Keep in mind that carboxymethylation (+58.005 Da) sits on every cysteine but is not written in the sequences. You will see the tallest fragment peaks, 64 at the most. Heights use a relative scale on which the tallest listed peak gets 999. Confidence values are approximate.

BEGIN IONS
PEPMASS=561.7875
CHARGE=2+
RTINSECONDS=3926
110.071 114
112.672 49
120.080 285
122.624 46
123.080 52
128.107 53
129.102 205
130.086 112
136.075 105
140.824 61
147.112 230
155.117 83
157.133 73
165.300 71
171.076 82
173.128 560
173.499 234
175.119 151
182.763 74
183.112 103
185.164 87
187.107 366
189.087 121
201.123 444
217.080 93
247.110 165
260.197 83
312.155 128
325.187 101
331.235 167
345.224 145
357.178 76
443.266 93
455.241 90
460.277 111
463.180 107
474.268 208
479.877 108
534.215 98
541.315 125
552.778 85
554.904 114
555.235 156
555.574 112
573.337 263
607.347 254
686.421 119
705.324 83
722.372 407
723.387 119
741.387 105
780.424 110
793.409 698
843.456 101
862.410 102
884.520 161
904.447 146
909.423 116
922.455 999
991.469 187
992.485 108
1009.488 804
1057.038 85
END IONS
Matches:
  LSEADFEALK | near certain, 99%
Molecular formula: C50H79N11O18 | Calculated mass: 1121.5605 Da | Precursor mass error: -0.0 ppm | Intensity explained: 55% | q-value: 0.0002 | Precursor neutral mass: 1121.560 Da | Residues whose order the peaks leave open: none
Peak annotations: 120.08 = imm F, 129.10 = y1-H2O+, 130.09 = y1-NH3+, 147.11 = y1+, 173.13 = a2+, 183.11 = b2-H2O+, 201.12 = b2+, 260.20 = y2+, 312.16 = b3-H2O+, 331.24 = y3+, 460.28 = y4+, 463.18 = int. EADF, 552.78 = prec-H2O++, 607.35 = y5+, 722.37 = y6+, 793.41 = y7+, 904.45 = y8-H2O+, 922.46 = y8+, 991.47 = y9-H2O+, 1009.49 = y9+

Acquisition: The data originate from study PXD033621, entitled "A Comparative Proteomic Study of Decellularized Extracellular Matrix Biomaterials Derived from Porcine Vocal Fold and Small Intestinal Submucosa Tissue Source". Source species: Sus scrofa. Sample details: material: small intestinal submucosa; treatment: decellularized (commercial). The enzyme used for digestion was trypsin. Instrument of acquisition: Orbitrap Fusion.